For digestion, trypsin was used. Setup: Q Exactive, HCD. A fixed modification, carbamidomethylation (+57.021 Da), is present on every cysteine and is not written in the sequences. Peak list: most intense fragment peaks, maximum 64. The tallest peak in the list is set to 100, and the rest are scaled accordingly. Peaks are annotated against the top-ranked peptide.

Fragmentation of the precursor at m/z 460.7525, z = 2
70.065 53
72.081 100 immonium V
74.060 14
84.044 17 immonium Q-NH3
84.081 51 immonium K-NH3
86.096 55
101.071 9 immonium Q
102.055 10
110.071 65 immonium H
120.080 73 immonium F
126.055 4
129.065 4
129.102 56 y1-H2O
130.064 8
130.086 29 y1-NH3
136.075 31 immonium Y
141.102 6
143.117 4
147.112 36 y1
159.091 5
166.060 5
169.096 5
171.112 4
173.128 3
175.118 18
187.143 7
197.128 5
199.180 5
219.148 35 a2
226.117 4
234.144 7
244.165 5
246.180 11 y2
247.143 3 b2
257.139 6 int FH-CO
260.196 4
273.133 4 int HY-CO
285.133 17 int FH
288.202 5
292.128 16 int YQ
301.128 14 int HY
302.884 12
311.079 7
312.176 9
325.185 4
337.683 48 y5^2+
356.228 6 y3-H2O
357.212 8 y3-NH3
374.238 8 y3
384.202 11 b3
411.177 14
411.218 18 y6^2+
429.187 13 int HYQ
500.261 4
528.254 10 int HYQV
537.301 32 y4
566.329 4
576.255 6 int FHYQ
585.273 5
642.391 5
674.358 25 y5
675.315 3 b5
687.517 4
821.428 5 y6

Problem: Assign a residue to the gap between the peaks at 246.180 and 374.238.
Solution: It works out to 128.058, which fits glutamine (Q) (residue mass 128.059).

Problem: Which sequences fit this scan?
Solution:
- VFHYQVK [0.99]

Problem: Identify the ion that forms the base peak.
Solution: m/z 72.081 is due to immonium V, that is, the immonium ion of valine.

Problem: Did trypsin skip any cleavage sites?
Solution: Missed sites: 0.